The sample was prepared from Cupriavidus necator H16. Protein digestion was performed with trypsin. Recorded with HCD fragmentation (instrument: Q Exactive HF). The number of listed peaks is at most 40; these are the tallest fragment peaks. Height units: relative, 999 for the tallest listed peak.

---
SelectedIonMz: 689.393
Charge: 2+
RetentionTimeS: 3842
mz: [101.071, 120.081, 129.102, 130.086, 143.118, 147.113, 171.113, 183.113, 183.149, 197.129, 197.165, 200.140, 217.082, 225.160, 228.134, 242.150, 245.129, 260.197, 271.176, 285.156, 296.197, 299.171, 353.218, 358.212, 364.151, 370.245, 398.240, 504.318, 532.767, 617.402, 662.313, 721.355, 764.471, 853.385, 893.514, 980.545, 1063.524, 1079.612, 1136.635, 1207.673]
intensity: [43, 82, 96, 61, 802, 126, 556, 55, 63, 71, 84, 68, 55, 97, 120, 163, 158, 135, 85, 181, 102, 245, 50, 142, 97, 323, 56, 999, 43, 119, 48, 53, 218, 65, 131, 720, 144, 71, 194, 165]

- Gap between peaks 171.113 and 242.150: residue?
  Gap 71.037: alanine (A), residue mass 71.037.

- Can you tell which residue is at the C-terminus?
  K (lysine).

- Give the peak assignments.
  y1 +K = 147.11, y2 +I = 260.20, y4 +PF = 504.32, y5 +L = 617.40, y6 +F = 764.47, y7 +E = 893.51, y8 +S = 980.55, y9 +V = 1079.61, y10 +G = 1136.64, y11 +A = 1207.67, b2 +GI = 171.11, b3 +A = 242.15, b4 +G = 299.17, b5 +V = 398.24, y1-18 = 129.10, y1-17 = 130.09, a2 = 143.12, a4 = 271.18, a5 = 370.25, internal SE = 217.08, internal AGV = 228.13, internal PF = 245.13, internal FLP = 358.21, internal SEF = 364.15, imm F = 120.08

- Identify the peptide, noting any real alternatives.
  GIAGVSEFLPFIK [near certain, 99%]

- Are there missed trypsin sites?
  It has none.

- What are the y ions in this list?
  y1, y2, y4, y5, y6, y7, y8, y9, y10 and y11.

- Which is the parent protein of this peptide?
  Probable extra-cytoplasmic solute receptor,putative component of transport system, tripartite tricarboxylate transport (TTT) family (H16_A3718, Q0K5E7), residues 206 to 218.

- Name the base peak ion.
  The peak at m/z 504.318 is y4: the last 4 residues (PFIK), charge 1+.